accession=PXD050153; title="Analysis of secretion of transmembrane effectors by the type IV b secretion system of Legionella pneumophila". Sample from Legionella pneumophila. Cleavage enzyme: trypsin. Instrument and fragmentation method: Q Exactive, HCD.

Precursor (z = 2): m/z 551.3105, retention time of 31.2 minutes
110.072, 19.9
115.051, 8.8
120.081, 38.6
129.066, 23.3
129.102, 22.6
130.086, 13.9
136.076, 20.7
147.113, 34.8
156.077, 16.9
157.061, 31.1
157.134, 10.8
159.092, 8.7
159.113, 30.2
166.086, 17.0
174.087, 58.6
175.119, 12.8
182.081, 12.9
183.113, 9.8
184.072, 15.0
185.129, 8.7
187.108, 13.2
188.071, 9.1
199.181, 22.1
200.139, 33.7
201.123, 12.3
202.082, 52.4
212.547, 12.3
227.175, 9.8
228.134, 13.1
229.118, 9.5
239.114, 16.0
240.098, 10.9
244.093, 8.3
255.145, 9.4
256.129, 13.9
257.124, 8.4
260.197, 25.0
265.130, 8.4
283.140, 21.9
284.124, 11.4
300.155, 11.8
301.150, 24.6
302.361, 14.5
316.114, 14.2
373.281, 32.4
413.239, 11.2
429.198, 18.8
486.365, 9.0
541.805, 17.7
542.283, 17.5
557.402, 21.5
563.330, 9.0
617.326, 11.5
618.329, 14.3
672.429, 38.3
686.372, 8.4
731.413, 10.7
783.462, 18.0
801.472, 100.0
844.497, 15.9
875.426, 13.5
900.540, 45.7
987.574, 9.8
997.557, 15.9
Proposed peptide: NSVEDAILLK
P(correct): 99%
Mods: none
Monoisotopic mass: 1100.6077 Da
Precursor error: -1.2 ppm
Bond coverage: 9 of 9
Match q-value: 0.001
Source protein: [Ribosomal protein bS18]-alanine N-acetyltransferase (lpg1501, Q5ZVD9)
Residues: 140-149
Precursor neutral mass: 1100.606 Da
Stretches of unproven order: none
Fragment matches:
129.102 → y1-H2O
130.086 → y1-NH3
147.113 → y1
157.134 → int. AI-CO
159.113 → int. SV-CO
174.087 → a2
184.072 → b2-H2O
185.129 → int. AI
187.108 → int. SV
199.181 → int. IL-CO
201.123 → int. VE-CO
202.082 → b2
227.175 → int. IL
229.118 → int. VE
260.197 → y2
283.140 → b3-H2O
284.124 → b3-NH3
300.155 → int. DAI
301.150 → b3
316.114 → int. EDA
373.281 → y3
413.239 → int. DAIL
429.198 → int. EDAI
486.365 → y4
557.402 → y5
672.429 → y6
783.462 → y7-H2O
801.472 → y7
900.540 → y8
987.574 → y9